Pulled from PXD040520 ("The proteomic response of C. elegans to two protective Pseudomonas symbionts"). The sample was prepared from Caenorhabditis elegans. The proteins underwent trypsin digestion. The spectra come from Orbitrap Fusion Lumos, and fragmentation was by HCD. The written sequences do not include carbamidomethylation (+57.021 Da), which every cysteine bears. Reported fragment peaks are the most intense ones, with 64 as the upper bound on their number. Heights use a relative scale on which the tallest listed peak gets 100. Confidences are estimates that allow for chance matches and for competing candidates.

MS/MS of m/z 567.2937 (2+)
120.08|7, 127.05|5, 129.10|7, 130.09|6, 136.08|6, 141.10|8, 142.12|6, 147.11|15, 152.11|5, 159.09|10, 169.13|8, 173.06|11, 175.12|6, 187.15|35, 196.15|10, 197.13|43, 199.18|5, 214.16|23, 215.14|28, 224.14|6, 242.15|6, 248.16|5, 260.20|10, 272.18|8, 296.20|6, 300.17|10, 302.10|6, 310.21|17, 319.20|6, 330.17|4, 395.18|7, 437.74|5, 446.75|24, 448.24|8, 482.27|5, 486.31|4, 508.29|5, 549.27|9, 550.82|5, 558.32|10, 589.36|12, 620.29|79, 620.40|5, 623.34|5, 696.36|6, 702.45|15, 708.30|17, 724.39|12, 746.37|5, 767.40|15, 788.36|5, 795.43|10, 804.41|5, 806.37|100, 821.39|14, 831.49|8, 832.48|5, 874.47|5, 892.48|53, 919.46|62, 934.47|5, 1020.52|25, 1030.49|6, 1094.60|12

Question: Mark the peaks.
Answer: y1 147.11; y2 248.16; y3 319.20; y4 448.24; y6 620.29; y7 806.37; y8 919.46; y9 1020.52; b2 215.14; y1-H2O 129.10; y1-NH3 130.09; y7-H2O 788.36; y7-NH3++ 395.18; b2-H2O 197.13; b3-H2O 310.21; a2 187.15; GD internal 173.06; LW-CO internal 272.18; LW internal 300.17; GDE internal 302.10; immonium W 159.09

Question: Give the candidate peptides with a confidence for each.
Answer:
1. LTLWGDEATK [0.99]
Further peaks fit a co-eluting peptide: QLPATSFLEK, charge 2, m/z 567.31; its peaks: b2 242.15; y5 623.34; y6 724.39; y7 795.43; y8 892.48